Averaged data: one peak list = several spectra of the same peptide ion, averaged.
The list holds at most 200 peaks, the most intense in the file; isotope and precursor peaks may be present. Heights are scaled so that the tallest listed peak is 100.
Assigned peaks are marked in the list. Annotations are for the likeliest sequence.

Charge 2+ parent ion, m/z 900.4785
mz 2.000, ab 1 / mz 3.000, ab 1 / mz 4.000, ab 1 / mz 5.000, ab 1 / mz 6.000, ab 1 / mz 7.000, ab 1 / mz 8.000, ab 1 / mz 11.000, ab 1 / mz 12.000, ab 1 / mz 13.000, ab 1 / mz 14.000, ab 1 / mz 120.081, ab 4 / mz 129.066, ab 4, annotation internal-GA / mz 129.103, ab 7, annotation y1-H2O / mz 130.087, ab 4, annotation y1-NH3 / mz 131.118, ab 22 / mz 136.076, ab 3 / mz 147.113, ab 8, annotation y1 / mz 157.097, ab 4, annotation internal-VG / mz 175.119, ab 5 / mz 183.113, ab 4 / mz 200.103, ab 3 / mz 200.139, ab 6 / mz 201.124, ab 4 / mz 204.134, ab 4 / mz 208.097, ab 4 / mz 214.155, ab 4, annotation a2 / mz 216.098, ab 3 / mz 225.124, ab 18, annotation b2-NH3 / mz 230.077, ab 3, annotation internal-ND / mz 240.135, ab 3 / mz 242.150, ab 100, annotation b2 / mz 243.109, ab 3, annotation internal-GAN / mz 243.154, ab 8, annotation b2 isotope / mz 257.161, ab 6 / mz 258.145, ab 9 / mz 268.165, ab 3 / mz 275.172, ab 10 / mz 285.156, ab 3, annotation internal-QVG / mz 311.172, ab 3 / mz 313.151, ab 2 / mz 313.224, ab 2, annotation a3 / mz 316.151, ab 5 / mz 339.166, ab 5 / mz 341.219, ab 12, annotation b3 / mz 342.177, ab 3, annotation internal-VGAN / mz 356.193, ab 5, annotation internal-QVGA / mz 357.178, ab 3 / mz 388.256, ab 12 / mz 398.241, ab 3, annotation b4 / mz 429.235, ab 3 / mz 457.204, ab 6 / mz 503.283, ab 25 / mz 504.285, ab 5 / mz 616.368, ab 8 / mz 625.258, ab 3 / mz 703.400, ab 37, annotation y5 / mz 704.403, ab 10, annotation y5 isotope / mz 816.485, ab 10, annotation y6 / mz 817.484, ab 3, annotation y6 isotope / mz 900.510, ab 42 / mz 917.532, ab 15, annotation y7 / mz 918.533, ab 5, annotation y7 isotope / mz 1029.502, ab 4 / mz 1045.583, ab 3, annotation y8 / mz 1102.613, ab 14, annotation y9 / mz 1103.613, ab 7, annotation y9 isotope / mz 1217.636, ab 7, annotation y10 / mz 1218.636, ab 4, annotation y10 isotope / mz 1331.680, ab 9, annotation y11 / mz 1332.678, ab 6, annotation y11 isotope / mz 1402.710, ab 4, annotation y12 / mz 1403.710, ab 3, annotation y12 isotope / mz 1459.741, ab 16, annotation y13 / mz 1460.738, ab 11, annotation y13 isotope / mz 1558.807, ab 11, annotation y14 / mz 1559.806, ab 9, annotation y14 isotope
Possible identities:
* IQVGANDGQTIT[GG]IDLK, probability 99%
Modified residues: a diglycine remnant of ubiquitin on T12 | Explained intensity: 63% | Cleavages seen: 11 of 15

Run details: Organism(s): Escherichia coli. Fragmentation | HCD.